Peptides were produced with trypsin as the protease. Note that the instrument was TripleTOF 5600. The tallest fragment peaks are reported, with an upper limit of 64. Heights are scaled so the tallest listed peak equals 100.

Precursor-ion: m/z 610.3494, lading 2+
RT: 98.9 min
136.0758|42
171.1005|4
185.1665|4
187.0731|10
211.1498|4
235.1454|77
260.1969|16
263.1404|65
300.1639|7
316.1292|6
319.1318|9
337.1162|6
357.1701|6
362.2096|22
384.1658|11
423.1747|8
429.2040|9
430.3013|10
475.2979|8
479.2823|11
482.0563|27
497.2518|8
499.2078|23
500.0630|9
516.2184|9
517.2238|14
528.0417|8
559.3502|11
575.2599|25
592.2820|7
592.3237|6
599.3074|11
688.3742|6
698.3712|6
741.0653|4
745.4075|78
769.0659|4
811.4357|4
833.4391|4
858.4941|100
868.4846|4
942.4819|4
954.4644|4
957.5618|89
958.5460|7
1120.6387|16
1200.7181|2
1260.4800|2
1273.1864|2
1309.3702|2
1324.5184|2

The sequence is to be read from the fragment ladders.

A precursor at m/z 610.3494 with charge 2+ means a neutral mass of 1218.684 Da.

y ladder from the C-terminus, baseline water + proton = 19.018:
y2 260.1969: +241.1791 = a mass that would fit K + L/I
y4 430.3013: +170.1044 = a mass that would fit A + V, or G + L/I
y5 559.3502: +129.0489 = E
y6 688.3742: +129.0240 = E
y7 745.4075: +57.0333 = G
y8 858.4941: +113.0866 = L/I
y9 957.5618: +99.0677 = V
y10 1120.6387: +163.0769 = Y
The gap from the last y ion to the whole peptide (MH+) is 99.05, which corresponds to V

b series, read from the N-terminus, starting from a proton (1.007):
b2 263.1404: +262.1331 = a mass that would fit V + Y
b3 362.2096: +99.0692 = V
b4 475.2979: +113.0883 = L/I

That gives VYVLGEE[170.1044][241.1791]; these steps do not settle the rest. Mass does not tell L from I, so L stands for either.

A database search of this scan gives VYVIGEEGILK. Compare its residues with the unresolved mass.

170.1044: GI, 170.106 by calculation
241.1791: LK, 241.179 by calculation
Its calculated mass is 1218.686 Da, and the precursor gives 1218.684.

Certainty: very strong
Ions assigned:
- y8, 858.4941
- y9, 957.5618
- y7, 745.4075
- a2, 235.1454
- b2, 263.1404
- immonium Y, 136.0758
- b3, 362.2096
- y2, 260.1969
- y10, 1120.6387
- y9(2+), 479.2823
- y5, 559.3502
- internal GE, 187.0731
- y4, 430.3013
- b4, 475.2979
- y6, 688.3742
- b9-18, 942.4819